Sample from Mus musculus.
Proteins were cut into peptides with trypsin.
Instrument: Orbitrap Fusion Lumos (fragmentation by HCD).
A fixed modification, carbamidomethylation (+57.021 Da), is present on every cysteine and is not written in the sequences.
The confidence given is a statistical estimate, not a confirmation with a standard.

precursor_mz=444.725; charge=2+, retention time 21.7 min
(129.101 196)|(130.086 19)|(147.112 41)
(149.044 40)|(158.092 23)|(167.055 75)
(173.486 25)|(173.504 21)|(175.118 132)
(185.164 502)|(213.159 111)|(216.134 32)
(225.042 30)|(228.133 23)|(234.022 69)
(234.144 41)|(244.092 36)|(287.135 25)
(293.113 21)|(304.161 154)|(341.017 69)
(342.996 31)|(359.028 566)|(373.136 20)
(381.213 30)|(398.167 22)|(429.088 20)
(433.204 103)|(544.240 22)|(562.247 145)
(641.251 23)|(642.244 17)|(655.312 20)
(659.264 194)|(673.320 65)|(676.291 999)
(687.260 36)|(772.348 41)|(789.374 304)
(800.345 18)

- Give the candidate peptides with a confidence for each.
  VLNEEER, confident

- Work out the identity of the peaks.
  676.29 = y5+, 185.16 = a2+, 789.37 = y6+, 659.26 = y5-NH3+, 304.16 = y2+, 562.25 = y4+, 175.12 = y1+, 213.16 = b2+, 433.20 = y3+, 772.35 = y6-NH3+, 244.09 = int(NE), 287.14 = y2-NH3+, 158.09 = y1-NH3+, 228.13 = int(LN), 544.24 = y4-H2O+, 373.14 = int(NEE)

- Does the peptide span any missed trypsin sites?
  There are none.